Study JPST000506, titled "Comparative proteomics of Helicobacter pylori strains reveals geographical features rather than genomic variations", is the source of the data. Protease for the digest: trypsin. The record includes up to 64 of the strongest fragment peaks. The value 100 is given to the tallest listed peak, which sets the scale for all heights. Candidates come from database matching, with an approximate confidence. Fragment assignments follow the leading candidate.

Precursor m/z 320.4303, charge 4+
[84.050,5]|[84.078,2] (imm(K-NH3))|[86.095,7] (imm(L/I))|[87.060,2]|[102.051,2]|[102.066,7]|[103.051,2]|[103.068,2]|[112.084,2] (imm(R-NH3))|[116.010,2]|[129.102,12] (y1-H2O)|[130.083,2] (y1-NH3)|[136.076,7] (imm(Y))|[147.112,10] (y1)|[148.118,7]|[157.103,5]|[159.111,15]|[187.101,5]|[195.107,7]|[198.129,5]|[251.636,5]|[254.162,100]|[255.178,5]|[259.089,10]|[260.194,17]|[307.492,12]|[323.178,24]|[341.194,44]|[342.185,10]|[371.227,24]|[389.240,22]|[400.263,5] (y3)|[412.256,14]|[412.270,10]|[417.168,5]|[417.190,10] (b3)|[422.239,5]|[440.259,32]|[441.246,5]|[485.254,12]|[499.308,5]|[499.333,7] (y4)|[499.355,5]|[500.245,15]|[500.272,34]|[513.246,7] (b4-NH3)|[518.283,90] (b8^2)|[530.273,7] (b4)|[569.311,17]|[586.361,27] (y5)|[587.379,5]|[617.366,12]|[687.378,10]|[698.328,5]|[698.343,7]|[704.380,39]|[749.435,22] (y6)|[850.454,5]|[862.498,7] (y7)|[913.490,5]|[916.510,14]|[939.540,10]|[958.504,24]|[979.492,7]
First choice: KC[Carbamidomethyl]QIYSVRPK
Match confidence: 99%
Modifications: carbamidomethylation on C2; Error: +0.5 ppm; Explained intensity: 26%; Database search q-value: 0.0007; From protein: Uncharacterized protein HP_0274 (HP_0274, P56132); Observed mass: 1277.692 Da; Order not shown by the fragments: K1-Q3
Probably mixed in: RPSVEEIK, 3+, precursor 319.85. Ions: b2 (254.162) | y2 (260.194) | b3 (341.194) | y3 (389.240) | b4 (440.259) | b6 (698.343) | y6 (704.380)